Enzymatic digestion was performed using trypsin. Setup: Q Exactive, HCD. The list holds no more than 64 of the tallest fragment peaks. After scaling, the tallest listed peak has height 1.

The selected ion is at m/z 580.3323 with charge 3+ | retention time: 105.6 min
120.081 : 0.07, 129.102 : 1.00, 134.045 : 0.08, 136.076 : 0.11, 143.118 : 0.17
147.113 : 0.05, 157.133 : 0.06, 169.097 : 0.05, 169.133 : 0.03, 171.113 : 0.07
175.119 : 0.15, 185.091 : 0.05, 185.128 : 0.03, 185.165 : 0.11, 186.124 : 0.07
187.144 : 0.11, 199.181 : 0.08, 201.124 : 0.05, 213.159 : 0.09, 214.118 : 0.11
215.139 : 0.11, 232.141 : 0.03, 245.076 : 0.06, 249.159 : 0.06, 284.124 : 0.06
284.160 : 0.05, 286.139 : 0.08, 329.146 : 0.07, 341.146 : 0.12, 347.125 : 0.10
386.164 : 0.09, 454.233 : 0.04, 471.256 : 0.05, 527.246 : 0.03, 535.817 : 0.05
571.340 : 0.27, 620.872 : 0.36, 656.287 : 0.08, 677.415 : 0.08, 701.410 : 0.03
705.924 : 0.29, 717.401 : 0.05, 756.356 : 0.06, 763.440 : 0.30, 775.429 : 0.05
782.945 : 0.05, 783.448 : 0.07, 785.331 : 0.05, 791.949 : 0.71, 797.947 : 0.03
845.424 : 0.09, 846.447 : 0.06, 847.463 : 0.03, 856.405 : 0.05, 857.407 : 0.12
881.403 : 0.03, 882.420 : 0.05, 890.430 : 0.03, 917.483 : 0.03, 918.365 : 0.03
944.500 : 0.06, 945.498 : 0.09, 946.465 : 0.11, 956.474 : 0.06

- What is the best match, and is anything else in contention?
  [+57.0215]-VGDGLVAAHIIARPHR - high, 85%

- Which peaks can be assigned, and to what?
  129.102	a1+
143.118	int. GL-CO
157.133	int. IA-CO
171.113	int. GL
175.119	y1+
185.128	int. IA
185.165	int. LV-CO
186.124	a2+
213.159	int. LV
214.118	b2+
286.139	int. DGL
329.146	b3+
386.164	b4+
535.817	y9++
571.340	y10++
620.872	y11++
677.415	y12++
705.924	y13++
763.440	y14++
782.945	b15++
783.448	b15++ iso1
791.949	y15++

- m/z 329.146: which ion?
  What appears at m/z 329.146 is b3+, namely the first 3 residues (VGD), charge 1+.

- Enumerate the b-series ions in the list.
  b2, b3, b4 and b15.

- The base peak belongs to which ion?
  The m/z 129.102 peak is a1+, meaning the first residue (V), charge 1+, minus CO.

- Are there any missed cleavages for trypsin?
  No site was missed.